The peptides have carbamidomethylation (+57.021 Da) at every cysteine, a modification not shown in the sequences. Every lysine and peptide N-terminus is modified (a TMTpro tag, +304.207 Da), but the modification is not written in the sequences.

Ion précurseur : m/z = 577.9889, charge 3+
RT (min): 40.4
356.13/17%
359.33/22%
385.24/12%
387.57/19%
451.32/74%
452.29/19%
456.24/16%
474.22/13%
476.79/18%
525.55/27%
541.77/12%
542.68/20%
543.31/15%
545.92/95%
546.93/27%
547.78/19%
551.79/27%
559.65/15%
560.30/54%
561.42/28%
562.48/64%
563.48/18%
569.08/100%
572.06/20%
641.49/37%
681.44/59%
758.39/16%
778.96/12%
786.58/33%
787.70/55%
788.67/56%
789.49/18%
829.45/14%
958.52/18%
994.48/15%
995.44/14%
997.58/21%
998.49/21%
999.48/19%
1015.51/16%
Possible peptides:
1. QEPVAEGHEK, confident, 99%
Mods: only the fixed ones
Elemental formula: C63[13C]14H124N16[15N]4O24
Error: +0.0 ppm
Explained intensity: 25%
Backbone bonds with an ion: 6 of 9
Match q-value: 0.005
Protein: Zinc finger protein 516 (ZNF516, Q92618)
Species: Homo sapiens
Residues whose order the peaks leave open: Q1-E2, P3-V4, H8-E9
Assignments: y3^2 = 359.33, y1 = 451.32, b2 = 562.48, b2 13C = 563.48, p-H2O^3 = 572.06, b9^2 = 641.49, b4 = 758.39, b5 = 829.45, b6 = 958.52, b7 = 1015.51

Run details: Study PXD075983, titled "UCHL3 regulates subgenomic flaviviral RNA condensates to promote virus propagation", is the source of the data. The sample analysed here came from Homo sapiens. Conditions of this sample: strain: HEK293; material: streptavidin pulldown of cell lysate; extract: biotinylated proteins (BASU proximity labelling, streptavidin enrichment); mixed conditions: ZIKV sfRNA-BoxB or control RNA motif, Zika virus or mock infection. The proteins underwent trypsin digestion. Spectra from Q Exactive HF, fragmentation method CID. Fragment masses are of low resolution, good to about 0.5 m/z.